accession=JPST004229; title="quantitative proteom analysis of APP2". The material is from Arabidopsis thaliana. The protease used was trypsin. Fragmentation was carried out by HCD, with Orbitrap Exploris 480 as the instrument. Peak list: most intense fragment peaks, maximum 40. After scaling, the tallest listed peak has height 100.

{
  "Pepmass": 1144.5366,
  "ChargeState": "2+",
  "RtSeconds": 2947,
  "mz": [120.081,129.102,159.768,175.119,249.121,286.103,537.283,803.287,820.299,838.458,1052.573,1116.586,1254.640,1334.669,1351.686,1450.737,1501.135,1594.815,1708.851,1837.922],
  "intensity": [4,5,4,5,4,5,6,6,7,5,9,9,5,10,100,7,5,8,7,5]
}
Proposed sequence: DSTFENGSVPSDTLTSINTFR
ID confidence: 99%
Modifications: none | Theoretical neutral mass: 2287.0604 Da | Bond coverage: 10 of 20
Interpreted peaks:
1351.69  y12
1334.67  y12-NH3
1052.57  y9
1594.82  y15
1708.85  y16
820.30  b8-H2O
1450.74  y13
537.28  y4
1837.92  y17
175.12  y1
1254.64  y11
286.10  b3-H2O
838.46  y7
120.08  imm(F)